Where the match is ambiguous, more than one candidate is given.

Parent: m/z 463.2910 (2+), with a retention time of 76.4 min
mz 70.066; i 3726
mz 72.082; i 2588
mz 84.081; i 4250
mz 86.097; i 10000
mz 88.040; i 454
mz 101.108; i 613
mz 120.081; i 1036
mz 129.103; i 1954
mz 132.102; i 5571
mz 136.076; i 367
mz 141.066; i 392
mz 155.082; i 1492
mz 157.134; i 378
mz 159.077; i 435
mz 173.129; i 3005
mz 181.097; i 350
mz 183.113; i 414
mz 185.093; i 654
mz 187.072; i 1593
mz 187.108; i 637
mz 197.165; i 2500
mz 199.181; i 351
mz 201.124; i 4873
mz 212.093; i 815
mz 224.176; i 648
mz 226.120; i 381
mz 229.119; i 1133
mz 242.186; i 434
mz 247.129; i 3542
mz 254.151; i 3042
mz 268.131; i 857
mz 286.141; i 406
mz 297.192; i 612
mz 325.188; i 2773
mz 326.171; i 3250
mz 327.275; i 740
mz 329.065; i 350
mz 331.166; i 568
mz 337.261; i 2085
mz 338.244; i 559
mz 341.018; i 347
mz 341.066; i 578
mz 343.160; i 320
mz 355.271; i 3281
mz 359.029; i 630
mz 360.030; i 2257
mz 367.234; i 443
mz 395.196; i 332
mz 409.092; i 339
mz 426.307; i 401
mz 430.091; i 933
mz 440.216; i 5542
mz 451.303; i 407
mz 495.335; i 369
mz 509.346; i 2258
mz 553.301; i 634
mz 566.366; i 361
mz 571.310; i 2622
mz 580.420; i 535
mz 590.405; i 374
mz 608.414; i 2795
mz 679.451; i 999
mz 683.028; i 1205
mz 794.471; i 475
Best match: KLLPGVADI, probability 99%
Chemical formula: C43H76N10O12
Backbone bonds with an ion: 6 of 8
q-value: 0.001
Species: Homo sapiens
Observed mass: 924.567 Da
Order not shown by the fragments: K1-L2, P4-G5
Peaks accounted for: 70.07 is immonium P; 72.08 is immonium V; 84.08 is immonium K-NH3; 86.10 is immonium L/I; 88.04 is immonium D; 101.11 is a1+; 132.10 is y1+; 155.08 is int. PG; 159.08 is int. AD-CO; 187.07 is int. AD; 224.18 is b2-H2O+; 229.12 is y2-H2O+; 242.19 is b2+; 247.13 is y2+; 254.15 is int. PGV; 286.14 is int. VAD; 325.19 is int. PGVA; 327.28 is a3+; 337.26 is b3-H2O+; 338.24 is b3-NH3+; 343.16 is int. GVAD; 355.27 is b3+; 367.23 is int. LPGV; 440.22 is int. PGVAD; 509.35 is b5+; 553.30 is y6-H2O+; 571.31 is y6+; 580.42 is a6+; 590.41 is b6-H2O+; 608.41 is b6+; 679.45 is b7+; 794.47 is b8+

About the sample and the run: The sample material stems from Homo sapiens. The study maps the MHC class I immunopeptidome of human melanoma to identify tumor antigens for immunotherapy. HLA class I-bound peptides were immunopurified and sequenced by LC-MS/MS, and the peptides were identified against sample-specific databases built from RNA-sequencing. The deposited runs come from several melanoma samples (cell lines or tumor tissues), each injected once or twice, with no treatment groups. The samples were not digested with a protease. The experiment used orbitrap as its mass spectrometer.